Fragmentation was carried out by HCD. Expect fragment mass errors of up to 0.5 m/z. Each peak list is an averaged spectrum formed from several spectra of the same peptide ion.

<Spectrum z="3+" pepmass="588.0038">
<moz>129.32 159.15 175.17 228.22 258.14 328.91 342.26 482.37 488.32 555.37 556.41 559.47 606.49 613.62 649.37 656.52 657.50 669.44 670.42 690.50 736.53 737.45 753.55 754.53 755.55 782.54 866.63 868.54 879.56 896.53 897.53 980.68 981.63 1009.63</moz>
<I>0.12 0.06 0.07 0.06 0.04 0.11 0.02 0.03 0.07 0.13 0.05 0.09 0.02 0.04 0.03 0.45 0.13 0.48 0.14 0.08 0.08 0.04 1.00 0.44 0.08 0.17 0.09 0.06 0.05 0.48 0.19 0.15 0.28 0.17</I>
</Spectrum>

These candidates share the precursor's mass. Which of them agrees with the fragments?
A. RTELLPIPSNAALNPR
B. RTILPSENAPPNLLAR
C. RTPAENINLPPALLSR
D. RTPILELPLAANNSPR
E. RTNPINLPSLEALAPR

Answer: C (RTPAENINLPPALLSR). The b and y ions that match come to 5 for A, 4 for B, 15 for C, 3 for D and 6 for E.

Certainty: 99%
Fragment annotation: y1 175.17; y4 488.32; y5 559.47; y6 656.52; y6^2 328.91; y7 753.55; y8 866.63; y9 980.68; b2 258.14; b5 555.37; b6 669.44; b7 782.54; b8 896.53; b9 1009.63; y7-NH3 736.53; b8-NH3 879.56; a9 981.63; a1 or b2^2 129.32; b5 iso1 556.41; y6 iso1 657.50; b6 iso1 670.42; y7-NH3 iso1 737.45; y7 iso1 754.53; b8 iso1 897.53